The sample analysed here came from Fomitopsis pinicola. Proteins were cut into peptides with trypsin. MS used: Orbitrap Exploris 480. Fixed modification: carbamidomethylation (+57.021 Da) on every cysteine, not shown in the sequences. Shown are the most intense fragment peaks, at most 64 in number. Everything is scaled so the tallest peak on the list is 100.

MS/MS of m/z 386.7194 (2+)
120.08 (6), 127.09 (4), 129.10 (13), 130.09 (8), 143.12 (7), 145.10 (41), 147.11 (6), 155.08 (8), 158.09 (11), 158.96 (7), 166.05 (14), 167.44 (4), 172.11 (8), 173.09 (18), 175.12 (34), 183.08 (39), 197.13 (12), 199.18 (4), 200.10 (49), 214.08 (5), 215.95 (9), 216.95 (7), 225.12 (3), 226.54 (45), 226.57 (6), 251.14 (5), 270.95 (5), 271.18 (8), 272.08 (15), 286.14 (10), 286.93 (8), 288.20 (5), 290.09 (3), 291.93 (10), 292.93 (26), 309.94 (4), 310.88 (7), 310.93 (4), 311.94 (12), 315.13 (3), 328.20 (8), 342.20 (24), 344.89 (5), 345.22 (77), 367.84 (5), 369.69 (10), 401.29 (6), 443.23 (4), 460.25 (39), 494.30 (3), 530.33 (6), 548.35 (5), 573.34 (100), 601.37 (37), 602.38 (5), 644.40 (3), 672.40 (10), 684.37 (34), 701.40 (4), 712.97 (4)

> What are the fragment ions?
175.12: y1, 288.20: y2, 345.22: y3, 460.25: y4, 573.34: y5, 701.40: y6, 200.10: b2, 158.09: y1-NH3, 271.18: y2-NH3, 328.20: y3-NH3, 443.23: y4-NH3, 684.37: y6-NH3, 342.20: y6-H2O^2, 183.08: b2-NH3, 172.11: a2, 286.14: internal LDG

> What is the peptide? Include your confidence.
AQLDGLR
Estimated probability: 0.99

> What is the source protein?
Clathrin heavy chain (DAEQUDRAFT_724880, A0A165RHC5, Daedalea quercina), residues 1120 to 1126; the same sequence is also encoded elsewhere (other genes: 1).

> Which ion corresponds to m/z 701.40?
Identity of m/z 701.40: y6 - the last 6 residues (QLDGLR), charge 1+.

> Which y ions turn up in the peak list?
y1, y2, y3, y4, y5 and y6.

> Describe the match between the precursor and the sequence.
Calculated m/z: 386.7192; error: +0.4 ppm.